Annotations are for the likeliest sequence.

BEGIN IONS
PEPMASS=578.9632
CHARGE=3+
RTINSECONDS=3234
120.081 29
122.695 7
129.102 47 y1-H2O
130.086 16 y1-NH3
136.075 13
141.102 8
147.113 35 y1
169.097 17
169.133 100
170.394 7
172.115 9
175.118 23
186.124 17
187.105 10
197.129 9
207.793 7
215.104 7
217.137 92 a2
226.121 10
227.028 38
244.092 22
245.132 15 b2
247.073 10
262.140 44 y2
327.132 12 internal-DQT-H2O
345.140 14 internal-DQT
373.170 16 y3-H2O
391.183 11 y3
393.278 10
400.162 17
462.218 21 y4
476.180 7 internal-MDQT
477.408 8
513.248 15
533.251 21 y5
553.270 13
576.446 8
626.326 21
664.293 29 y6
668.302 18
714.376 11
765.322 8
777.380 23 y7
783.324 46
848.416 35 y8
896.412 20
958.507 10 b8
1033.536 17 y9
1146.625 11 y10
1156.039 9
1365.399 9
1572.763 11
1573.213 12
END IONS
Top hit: IMDQTLK[Carbamidomethyl]ALMAAEDK, probability 90%
Mass error: -0.8 ppm | Share of listed intensity explained: 45% | Backbone bonds with an ion: 11 of 14 | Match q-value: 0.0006

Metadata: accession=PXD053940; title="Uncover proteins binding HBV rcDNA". The sample is from Homo sapiens. Sample details: strain: HepG2-NTCP-K7; material: cell extract; time: 5 min; extract: streptavidin bead pull-down, urea elution. The sample was digested using trypsin. The instrument in this experiment was Orbitrap Exploris 480; ions were fragmented by HCD.